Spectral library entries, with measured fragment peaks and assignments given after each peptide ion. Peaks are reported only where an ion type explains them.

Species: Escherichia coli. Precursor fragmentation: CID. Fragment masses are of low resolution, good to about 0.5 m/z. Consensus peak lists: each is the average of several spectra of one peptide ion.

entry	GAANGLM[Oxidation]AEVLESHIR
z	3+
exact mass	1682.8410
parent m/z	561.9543
m/z,intensity,label
495.8,0.16,y13^3
512.3,0.07,y4
513.6,0.72,b11-H2O^2 or y14-H2O^3
519.4,0.34,y14^3
527.4,0.13,y9^2
601.0,0.55,y10^2
641.4,0.07,y5
642.6,0.03,y5 iso1
657.4,0.30,y11^2
686.0,0.87,y12^2
690.7,0.09,b14-NH3^2
702.4,0.08,b8
743.0,1.00,y13^2
754.5,0.10,y6
778.6,0.91,y14^2
853.5,0.03,y7
930.5,0.03,b10
Certainty: 0.99

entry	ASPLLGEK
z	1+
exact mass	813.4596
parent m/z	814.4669
m/z,intensity,label
333.2,0.18,y3
351.2,0.02,b4-H2O
446.3,0.24,y4
447.2,0.06,y4 iso1
482.3,0.12,b5
483.1,0.02,b5 iso1
521.2,0.10,b6-H2O
522.3,0.03,b6-H2O iso1
638.3,0.12,y6-H2O
639.4,0.04,y6-H2O iso1
650.2,0.26,b7-H2O
651.3,0.07,b7-H2O iso1
656.3,1.00,y6
657.4,0.28,y6 iso1
668.3,0.21,b7
669.3,0.07,b7 iso1
796.4,0.62,p-H2O
Certainty: 0.99

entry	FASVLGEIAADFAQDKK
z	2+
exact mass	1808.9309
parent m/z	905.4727
m/z,intensity,label
275.2,0.09,y2
387.1,0.06,b4-H2O
518.2,0.10,y4 or b5
571.2,0.05,y5-H2O
572.1,0.08,y5-NH3
589.3,0.12,y5
590.4,0.06,y5 iso1
686.2,0.12,b7-H2O
704.1,0.13,b7
705.0,0.05,b7 iso1
736.3,1.00,y6
737.3,0.28,y6 iso1
753.0,0.08,y14^2
796.4,0.26,y15^2
799.1,0.20,b8-H2O
817.3,0.08,b8
851.3,0.31,y7
852.4,0.12,y7 iso1
870.3,0.16,b9-H2O
888.1,0.30,b9
896.5,0.39,p-H2O^2
922.4,0.14,y8
923.4,0.06,y8 iso1
941.2,0.07,b10-H2O
959.2,0.08,b10
960.2,0.06,b10 iso1
975.3,0.07,y9-H2O
993.4,0.74,y9
994.4,0.28,y9 iso1
1056.2,0.07,b11-H2O
1106.3,0.41,y10
1107.4,0.19,y10 iso1
1217.5,0.05,y11-H2O
1221.3,0.05,b12
1235.3,0.11,y11
1236.4,0.08,y11 iso1
1292.4,0.68,y12
1293.4,0.39,y12 iso1
1405.4,0.19,y13
1406.5,0.12,y13 iso1
Certainty: 0.99

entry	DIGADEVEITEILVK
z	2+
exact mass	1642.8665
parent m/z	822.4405
m/z,intensity,label
357.2,0.13,b4
359.2,0.12,y3
472.3,0.30,y4
583.2,0.10,b6-H2O or y5-H2O
601.1,0.57,b6
602.1,0.14,b6 iso1
682.2,0.15,b7-H2O
700.2,0.53,b7
701.3,0.13,b7 iso1
702.3,0.51,y6
703.3,0.15,y6 iso1
708.5,0.16,y13^2
765.0,0.13,y14^2
797.3,0.08,y7-H2O
924.2,0.06,b9-H2O
926.5,0.08,y8-H2O
942.4,0.37,b9
943.3,0.12,b9 iso1
944.4,1.00,y8
945.4,0.35,y8 iso1
1025.4,0.10,b10-H2O or y9-H2O
1043.5,0.58,y9
1154.3,0.22,b11-H2O
1155.2,0.16,b11-H2O iso1
1172.3,0.37,b11 or y10
1270.6,0.07,y11-NH3
1285.4,0.29,b12
1286.6,0.21,b12 iso1
1287.8,0.37,y11
1288.7,0.16,y11 iso1
1358.8,0.10,y12
1415.7,0.29,y13
1416.6,0.15,y13 iso1
1497.6,0.26,b14
1498.7,0.24,b14 iso1
Certainty: 0.99

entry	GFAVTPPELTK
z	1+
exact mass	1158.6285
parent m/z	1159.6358
m/z,intensity,label
556.2,0.17,b6-NH3
557.2,0.03,b6-NH3 iso1
666.3,0.29,y6-H2O
667.4,0.07,y6-H2O iso1
684.3,1.00,y6
685.3,0.23,y6 iso1
785.3,0.29,y7
786.3,0.08,y7 iso1
894.4,0.09,b9-H2O
895.5,0.03,b9-H2O iso1
912.4,0.09,b9
913.4,0.03,b9 iso1
995.4,0.07,b10-H2O
996.5,0.03,b10-H2O iso1
1141.5,0.22,p-H2O
Certainty: 0.99

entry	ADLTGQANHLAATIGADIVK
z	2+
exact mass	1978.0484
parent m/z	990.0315
m/z,intensity,label
359.3,0.03,y3
474.4,0.04,y4
602.3,0.17,y6
603.4,0.06,y6 iso1
657.3,0.05,b7
715.4,0.10,y7
752.6,0.09,y15-H2O^2
790.2,0.18,y16^2
816.5,0.18,y8
817.6,0.08,y8 iso1
880.4,0.05,a9
887.6,0.18,y9
897.3,1.00,y18^2
958.6,0.31,y10
959.5,0.16,y10 iso1
1021.5,0.14,b10
1022.6,0.09,b10 iso1
1071.5,0.16,y11
1072.5,0.08,y11 iso1
1075.6,0.03,b11-NH3
1092.5,0.21,b11
1093.6,0.12,b11 iso1
1146.7,0.05,b12-NH3
1163.6,0.21,b12
1164.6,0.15,b12 iso1
1208.7,0.16,y12
1209.6,0.08,y12 iso1
1246.6,0.11,b13-H2O
1264.7,0.09,b13
1322.7,0.17,y13
1323.8,0.09,y13 iso1
1359.7,0.12,b14-H2O
1360.7,0.13,b14-NH3
1377.7,0.10,b14
1393.7,0.11,y14
1505.8,0.07,b16
1620.7,0.09,b17
1621.7,0.09,b17 iso1
1734.0,0.07,b18
1735.1,0.07,b18 iso1
Certainty: 0.99